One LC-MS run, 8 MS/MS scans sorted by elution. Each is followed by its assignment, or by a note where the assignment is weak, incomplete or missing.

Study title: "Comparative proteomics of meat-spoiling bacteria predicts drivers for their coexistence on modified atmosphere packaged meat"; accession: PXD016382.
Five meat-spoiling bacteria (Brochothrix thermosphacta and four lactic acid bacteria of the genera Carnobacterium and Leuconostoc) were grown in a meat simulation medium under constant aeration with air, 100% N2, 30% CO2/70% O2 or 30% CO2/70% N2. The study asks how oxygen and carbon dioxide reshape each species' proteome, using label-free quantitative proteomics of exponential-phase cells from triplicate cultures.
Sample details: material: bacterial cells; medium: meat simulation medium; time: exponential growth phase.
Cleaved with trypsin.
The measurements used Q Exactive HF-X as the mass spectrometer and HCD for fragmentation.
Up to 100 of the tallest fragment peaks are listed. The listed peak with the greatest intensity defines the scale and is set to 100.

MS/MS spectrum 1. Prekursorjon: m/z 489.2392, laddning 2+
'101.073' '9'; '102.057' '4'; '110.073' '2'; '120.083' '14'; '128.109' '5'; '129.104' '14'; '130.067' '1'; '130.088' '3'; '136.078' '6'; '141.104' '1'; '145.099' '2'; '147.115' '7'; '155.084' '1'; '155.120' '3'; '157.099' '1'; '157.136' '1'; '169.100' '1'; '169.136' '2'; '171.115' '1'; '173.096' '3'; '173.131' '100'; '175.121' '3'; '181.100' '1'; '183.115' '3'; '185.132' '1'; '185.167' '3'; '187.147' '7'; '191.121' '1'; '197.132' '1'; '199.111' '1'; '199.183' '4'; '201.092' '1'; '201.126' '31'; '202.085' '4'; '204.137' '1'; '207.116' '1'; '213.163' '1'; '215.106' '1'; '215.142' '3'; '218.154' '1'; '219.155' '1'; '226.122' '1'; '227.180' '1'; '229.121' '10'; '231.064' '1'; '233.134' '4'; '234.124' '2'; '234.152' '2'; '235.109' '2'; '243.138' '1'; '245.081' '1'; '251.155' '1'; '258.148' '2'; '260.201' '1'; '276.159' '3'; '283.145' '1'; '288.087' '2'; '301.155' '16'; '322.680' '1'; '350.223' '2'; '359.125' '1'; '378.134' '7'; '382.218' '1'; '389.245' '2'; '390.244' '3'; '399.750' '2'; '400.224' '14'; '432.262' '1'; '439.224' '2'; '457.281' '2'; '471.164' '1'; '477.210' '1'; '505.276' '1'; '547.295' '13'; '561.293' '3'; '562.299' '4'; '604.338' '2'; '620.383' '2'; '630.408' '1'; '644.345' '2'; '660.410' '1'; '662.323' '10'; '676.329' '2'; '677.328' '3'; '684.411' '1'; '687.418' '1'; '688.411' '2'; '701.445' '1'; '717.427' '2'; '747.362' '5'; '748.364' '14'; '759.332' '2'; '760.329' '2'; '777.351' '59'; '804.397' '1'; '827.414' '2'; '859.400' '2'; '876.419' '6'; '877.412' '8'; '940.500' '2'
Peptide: TVDDFVN(-nh3)GK
Confidence: moderate
Observed mass: 976.464 Da
Peak assignments:
ion	m/z
a2	173.131
y7	777.351
b2	201.126
y3	301.155
y1-H2O	129.104
immonium F	120.083
y4	400.224
y5	547.295
y6	662.323
y1	147.115
DDF internal	378.134
y8	876.419
y1-NH3	130.088
b2-H2O	183.115
b6	677.328
y8-NH3	859.400
y7-NH3	760.329
y3-H2O	283.145
y2	204.137
DD internal	231.064
VD internal	215.106

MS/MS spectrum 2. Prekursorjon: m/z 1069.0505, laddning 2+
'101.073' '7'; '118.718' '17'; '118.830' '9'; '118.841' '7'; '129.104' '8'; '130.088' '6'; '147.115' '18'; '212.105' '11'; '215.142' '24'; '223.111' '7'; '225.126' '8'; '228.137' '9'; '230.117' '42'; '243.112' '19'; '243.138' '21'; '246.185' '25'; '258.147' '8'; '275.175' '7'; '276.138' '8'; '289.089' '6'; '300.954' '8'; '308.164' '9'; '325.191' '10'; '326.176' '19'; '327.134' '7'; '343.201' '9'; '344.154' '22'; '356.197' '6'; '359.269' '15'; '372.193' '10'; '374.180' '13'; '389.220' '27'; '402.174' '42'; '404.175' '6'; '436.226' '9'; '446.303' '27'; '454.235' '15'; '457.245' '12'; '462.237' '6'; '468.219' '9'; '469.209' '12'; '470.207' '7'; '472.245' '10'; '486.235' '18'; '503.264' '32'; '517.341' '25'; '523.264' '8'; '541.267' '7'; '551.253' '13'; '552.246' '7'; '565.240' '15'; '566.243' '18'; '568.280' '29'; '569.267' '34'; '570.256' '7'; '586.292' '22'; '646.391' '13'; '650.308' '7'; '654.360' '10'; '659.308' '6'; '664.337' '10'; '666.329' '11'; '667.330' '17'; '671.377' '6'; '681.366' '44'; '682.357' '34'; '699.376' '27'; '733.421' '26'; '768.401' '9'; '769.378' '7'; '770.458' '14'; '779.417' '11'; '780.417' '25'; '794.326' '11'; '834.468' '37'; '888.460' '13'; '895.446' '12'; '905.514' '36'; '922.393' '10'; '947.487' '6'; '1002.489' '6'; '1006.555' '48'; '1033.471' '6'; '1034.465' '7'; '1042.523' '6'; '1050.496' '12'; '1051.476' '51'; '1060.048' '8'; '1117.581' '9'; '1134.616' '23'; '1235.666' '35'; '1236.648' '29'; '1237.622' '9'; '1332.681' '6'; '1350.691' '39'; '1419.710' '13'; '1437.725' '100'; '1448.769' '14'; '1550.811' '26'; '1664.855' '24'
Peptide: ELTQNLSDTQTATSEASLVK isolated at M+1
Confidence: very high
Observed mass: 2136.086 Da (M+1 peak)
Peak assignments:
ion	m/z
y14	1437.725
y10	1006.555
b6-H2O	681.366
TQ internal	230.117
y13	1350.691
y8	834.468
y9	905.514
y12	1235.666
b5-NH3	569.267
b5-H2O	568.280
b6	699.376
y4	446.303
y15	1550.811
y7	733.421
y5	517.341
y2	246.185
y16	1664.855
a2	215.142
y11	1134.616
b5	586.292
b2	243.138
QN internal	243.112
b3-H2O	326.176
y1	147.115
b4-H2O	454.235
y3	359.269
y14-H2O	1419.710
y6	646.391
LTQN internal	457.245
TQ-H2O internal	212.105
LTQ-H2O internal	325.191
b4	472.245
NL internal	228.137
y11-NH3	1117.581
LTQ internal	343.201
b7-H2O	768.401
y1-H2O	129.104
b2-H2O	225.126
b7-NH3	769.378
immonium Q	101.073
y18²⁺	947.487
QNL internal	356.197
y1-NH3	130.088
y13-H2O	1332.681
a6	671.377
b9	1002.489

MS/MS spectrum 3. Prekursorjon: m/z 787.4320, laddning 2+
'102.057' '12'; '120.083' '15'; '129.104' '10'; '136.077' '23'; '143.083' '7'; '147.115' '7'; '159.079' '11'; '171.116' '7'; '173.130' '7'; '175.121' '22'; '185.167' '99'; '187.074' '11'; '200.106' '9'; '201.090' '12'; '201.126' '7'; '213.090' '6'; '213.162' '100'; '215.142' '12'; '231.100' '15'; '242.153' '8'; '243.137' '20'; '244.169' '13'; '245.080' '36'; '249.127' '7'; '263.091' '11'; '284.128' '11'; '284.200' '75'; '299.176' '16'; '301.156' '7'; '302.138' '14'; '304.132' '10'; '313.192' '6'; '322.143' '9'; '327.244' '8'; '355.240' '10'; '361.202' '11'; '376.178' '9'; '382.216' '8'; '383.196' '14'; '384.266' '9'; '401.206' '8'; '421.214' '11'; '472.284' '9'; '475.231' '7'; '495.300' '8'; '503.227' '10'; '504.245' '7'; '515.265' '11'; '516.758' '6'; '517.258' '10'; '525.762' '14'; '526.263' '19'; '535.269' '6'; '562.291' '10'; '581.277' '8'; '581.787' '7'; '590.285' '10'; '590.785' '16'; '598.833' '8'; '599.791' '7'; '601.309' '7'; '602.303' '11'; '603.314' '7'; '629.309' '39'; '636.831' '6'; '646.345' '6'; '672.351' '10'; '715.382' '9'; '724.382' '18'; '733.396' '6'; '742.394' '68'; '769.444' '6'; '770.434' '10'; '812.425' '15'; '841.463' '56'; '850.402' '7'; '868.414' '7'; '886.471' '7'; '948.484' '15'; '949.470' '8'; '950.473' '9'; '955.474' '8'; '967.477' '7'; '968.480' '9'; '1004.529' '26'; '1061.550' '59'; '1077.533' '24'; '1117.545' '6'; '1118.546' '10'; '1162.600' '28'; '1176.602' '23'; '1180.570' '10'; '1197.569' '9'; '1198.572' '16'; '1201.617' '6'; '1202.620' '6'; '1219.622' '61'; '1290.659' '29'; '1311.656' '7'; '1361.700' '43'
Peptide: IVAAGTGYVLND(-h2o)GSVR
Confidence: low
Not ruled out: IVAAGTGYVLNDGS(-h2o)VR (very low)
Observed mass: 1572.849 Da
Peak assignments (best match):
ion	m/z
b2	213.162
a2	185.167
b3	284.200
y7	742.394
y12	1219.622
y10	1061.550
y8	841.463
y14	1361.700
y6	629.309
y13	1290.659
y11	1162.600
y9	1004.529
immonium Y	136.077
y1	175.121
y7-H2O	724.382
VAAG internal	299.176
TGYV internal	421.214
y5	515.265
GT internal	159.079
b4	355.240
y14-H2O²⁺	672.351
TGY-H2O internal	304.132
TGY internal	322.143
b8-H2O	715.382
AAG internal	200.106
a4	327.244
VAA internal	242.153
b6-H2O	495.300
AAGT internal	301.156
VA internal	171.116
AA internal	143.083
y12-H2O²⁺	601.309
y12-H2O iso1	1202.620
y12-H2O	1201.617
b8	733.396
y13-H2O²⁺	636.831

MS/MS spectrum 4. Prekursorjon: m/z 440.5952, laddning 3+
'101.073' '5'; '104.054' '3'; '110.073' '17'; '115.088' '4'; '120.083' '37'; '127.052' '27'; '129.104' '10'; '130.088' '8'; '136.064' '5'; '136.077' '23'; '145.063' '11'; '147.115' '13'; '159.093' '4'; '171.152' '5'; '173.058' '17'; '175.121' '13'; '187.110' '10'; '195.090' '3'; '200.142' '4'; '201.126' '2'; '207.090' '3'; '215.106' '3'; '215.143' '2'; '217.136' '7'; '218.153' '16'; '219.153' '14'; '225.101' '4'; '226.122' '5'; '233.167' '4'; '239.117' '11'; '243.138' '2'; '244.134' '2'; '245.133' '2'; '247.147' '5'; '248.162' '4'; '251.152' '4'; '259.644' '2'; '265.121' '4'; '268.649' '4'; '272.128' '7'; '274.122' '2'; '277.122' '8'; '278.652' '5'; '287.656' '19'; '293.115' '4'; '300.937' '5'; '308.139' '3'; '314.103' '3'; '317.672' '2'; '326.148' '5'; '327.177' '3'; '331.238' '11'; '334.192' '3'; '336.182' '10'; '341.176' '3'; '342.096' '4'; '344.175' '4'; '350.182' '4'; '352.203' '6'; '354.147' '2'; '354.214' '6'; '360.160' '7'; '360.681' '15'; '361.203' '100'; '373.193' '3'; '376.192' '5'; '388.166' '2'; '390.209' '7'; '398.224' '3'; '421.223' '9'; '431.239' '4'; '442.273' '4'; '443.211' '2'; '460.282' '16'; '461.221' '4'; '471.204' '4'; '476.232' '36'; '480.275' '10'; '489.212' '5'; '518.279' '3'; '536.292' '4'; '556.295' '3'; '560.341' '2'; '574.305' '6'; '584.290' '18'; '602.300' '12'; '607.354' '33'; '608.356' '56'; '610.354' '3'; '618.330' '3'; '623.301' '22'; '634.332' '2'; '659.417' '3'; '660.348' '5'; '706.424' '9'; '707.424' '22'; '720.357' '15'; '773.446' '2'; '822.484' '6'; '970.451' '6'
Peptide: VFLHYVVNVTK isolated at M+1
Confidence: high
Observed mass: 1318.764 Da (M+1 peak)
Peak assignments:
ion	m/z
immonium F	120.083
immonium Y	136.077
immonium H	110.073
a2	219.153
y1	147.115
y1-H2O	129.104
y8²⁺	480.275
y1-NH3	130.088
y7	822.484
b2	247.147
y2	248.162
y10²⁺	610.354
y6	659.417

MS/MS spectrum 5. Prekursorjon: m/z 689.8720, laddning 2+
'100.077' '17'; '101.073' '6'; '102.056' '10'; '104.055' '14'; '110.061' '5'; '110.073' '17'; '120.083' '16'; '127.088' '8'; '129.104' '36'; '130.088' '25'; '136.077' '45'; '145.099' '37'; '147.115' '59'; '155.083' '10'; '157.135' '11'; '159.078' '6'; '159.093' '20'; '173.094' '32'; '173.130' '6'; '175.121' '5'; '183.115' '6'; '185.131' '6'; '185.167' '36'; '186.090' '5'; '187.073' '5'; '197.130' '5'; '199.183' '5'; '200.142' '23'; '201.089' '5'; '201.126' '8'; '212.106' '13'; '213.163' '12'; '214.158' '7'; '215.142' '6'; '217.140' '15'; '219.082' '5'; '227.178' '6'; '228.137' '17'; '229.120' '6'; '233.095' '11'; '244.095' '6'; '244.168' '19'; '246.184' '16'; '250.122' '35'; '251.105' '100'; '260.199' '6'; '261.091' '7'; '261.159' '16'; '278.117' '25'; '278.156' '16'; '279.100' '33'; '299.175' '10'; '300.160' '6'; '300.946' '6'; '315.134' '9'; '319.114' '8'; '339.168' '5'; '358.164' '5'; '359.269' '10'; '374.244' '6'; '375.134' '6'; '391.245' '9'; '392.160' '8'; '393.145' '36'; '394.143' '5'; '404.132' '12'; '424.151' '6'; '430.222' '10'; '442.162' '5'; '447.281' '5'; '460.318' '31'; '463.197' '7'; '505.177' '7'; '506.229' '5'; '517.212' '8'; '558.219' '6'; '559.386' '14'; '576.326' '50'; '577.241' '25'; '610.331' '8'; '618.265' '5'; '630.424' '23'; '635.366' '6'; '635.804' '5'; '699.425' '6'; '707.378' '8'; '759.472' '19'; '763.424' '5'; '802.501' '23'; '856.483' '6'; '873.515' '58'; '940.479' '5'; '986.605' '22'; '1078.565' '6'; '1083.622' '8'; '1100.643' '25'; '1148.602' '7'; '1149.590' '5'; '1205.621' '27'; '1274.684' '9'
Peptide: N(deam)YNLNEAVTLVK
Confidence: high
Observed mass: 1377.729 Da
Peak assignments:
ion	m/z
a2	251.105
y1	147.115
y8	873.515
immonium Y	136.077
y1-H2O	129.104
b3	393.145
b2	279.100
y4	460.318
y10	1100.643
y1-NH3	130.088
y6	630.424
y9	986.605
y7	759.472
y2	246.184
y5	559.386
y3	359.269
immonium E	102.056
NEA internal	315.134
y10-NH3	1083.622
b2-H2O	261.091
b3-H2O	375.134
y8-NH3	856.483
EAV internal	300.160
b4	506.229

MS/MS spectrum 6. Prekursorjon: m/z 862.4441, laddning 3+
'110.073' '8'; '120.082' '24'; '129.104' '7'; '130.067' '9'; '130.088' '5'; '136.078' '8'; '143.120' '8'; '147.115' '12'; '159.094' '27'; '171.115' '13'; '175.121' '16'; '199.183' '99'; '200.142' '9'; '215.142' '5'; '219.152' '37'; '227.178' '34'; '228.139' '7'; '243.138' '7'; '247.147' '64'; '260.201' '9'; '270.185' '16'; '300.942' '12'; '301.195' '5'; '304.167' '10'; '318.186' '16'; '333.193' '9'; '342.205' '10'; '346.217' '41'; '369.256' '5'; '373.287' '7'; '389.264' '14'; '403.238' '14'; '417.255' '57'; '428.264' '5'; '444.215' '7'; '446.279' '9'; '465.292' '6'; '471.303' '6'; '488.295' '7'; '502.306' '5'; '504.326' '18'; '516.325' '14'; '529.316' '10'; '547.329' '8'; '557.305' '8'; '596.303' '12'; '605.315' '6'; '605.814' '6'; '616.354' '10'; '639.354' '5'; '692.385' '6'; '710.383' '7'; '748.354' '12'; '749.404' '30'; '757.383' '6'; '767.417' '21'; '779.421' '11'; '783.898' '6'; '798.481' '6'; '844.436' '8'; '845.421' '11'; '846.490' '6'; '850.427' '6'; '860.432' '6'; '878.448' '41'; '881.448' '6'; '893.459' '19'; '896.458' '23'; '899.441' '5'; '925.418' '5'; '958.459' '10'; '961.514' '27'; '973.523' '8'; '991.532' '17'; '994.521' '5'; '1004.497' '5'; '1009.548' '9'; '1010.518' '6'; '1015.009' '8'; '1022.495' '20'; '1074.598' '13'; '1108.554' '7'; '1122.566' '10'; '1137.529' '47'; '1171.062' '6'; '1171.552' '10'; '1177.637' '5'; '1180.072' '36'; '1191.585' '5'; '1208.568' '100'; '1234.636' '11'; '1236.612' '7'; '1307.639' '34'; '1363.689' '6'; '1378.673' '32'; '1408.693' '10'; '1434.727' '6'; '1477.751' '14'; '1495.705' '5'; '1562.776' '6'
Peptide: unassigned
Observed mass: 2584.310 Da

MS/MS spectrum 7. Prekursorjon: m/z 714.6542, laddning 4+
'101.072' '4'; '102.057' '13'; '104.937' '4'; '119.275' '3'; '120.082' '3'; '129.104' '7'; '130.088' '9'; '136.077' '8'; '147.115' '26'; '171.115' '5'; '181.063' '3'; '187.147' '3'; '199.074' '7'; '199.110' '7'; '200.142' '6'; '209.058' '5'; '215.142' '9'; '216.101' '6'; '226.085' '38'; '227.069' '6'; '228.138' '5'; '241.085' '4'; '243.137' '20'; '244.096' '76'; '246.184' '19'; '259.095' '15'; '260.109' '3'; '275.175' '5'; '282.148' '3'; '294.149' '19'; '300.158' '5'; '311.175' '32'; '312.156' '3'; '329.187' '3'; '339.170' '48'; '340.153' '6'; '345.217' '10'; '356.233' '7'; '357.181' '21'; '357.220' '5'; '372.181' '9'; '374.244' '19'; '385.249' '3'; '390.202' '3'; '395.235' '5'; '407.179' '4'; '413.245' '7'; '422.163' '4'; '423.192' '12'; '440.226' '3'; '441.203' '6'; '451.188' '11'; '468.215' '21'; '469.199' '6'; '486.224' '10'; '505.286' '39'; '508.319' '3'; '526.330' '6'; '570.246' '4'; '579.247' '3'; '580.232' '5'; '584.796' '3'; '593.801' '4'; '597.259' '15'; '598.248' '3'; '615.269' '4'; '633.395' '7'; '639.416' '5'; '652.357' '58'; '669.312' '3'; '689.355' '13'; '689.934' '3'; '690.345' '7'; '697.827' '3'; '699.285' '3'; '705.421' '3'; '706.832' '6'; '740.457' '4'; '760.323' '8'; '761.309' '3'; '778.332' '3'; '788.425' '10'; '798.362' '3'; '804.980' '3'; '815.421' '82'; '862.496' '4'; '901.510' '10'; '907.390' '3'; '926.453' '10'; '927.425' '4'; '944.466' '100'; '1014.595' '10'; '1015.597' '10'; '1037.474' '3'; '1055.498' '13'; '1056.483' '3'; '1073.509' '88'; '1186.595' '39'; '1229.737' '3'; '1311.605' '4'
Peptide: KILDELQQYDETILDRPQIVVPTK isolated at M+1
Confidence: low
Observed mass: 2854.588 Da (M+1 peak)
Peak assignments:
ion	m/z
y1	147.115
immonium E	102.057
y3	345.217
y1-NH3	130.088
immonium Y	136.077
y1-H2O	129.104
y11²⁺	633.395
y5-NH3	526.330
y6-NH3	639.416
immonium Q	101.072
y15²⁺	862.496
y13²⁺	740.457
y14²⁺	804.980
y12²⁺	689.934

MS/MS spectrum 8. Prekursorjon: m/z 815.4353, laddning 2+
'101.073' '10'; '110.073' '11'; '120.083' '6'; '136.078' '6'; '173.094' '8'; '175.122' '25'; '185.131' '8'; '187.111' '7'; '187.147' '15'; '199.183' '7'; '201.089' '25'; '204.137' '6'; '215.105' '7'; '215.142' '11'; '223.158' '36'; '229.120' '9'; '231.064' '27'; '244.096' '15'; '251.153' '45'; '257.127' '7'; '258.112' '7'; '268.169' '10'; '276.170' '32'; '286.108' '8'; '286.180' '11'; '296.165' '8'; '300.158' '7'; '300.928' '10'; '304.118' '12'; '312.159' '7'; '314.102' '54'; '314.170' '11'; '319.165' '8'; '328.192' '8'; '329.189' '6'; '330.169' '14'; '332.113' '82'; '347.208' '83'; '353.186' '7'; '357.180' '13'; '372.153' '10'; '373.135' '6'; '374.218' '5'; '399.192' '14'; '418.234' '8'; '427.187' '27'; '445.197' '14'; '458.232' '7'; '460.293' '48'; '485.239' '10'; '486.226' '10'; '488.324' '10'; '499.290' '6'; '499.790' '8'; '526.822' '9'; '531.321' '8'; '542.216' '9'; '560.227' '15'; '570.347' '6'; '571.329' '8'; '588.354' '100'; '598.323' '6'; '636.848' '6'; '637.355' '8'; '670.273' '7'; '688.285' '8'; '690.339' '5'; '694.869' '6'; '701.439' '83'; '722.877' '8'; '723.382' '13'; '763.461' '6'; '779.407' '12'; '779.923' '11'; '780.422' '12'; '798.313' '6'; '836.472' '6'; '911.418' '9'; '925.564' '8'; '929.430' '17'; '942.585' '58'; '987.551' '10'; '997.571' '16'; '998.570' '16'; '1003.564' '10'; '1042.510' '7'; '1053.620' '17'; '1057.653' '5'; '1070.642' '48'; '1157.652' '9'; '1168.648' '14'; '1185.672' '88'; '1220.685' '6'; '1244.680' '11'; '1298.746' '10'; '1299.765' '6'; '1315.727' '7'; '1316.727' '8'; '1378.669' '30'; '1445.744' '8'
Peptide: DDTLDQQLIQIATR
Confidence: very high
Observed mass: 1628.856 Da
Peak assignments:
ion	m/z
y5	588.354
y10	1185.672
y3	347.208
y6	701.439
b3	332.113
y8	942.585
b3-H2O	314.102
y9	1070.642
y4	460.293
y2	276.170
b4-H2O	427.187
b2	231.064
y1	175.122
b8	929.430
y9-NH3	1053.620
TL-CO internal	187.147
DQ internal	244.096
b5	560.227
DTL internal	330.169
y10-NH3	1168.648
b4	445.197
LDQ internal	357.180
a3	304.118
TL internal	215.142
IAT internal	286.180
immonium Q	101.073
y11	1298.746
DQQ internal	372.153
LDQQ internal	485.239
IAT-H2O internal	268.169
b5-H2O	542.216
LD internal	229.120
b8-H2O	911.418
y9-H2O²⁺	526.822
IA internal	185.131
b6	688.285
AT internal	173.094
y8-NH3	925.564
y5-NH3	571.329
b6-H2O	670.273
DTL-H2O internal	312.159
b9	1042.510
QQ internal	257.127
TLDQ internal	458.232
y5-H2O	570.347